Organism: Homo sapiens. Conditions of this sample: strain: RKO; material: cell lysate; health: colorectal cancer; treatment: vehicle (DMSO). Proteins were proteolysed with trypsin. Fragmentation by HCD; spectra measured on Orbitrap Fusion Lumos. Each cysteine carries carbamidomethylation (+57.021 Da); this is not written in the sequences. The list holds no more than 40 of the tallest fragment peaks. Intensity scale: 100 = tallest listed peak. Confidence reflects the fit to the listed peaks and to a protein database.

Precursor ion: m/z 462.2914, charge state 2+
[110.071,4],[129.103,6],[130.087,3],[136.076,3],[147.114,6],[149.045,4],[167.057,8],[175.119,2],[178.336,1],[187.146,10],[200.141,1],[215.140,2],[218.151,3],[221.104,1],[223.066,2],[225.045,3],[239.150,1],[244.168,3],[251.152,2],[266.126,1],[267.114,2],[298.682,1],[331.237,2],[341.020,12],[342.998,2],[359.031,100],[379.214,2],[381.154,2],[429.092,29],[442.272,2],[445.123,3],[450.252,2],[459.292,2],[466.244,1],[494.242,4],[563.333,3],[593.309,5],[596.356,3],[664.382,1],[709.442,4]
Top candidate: TIIHQAIK
Est. probability: 99%
Theoretical neutral mass: 922.5600 Da; Precursor error: +8.9 ppm; Bonds covered: 6 of 7; Measured neutral mass: 922.568 Da; Stretches of unproven order: T1-I2
Fragment annotation: 110.07 = immonium H | 129.10 = y1-H2O+ | 130.09 = y1-NH3+ | 147.11 = y1+ | 187.15 = a2+ | 215.14 = b2+ | 298.68 = y5++ | 331.24 = y3+ | 442.27 = y4-NH3+ | 459.29 = y4+ | 596.36 = y5+ | 664.38 = b6+ | 709.44 = y6+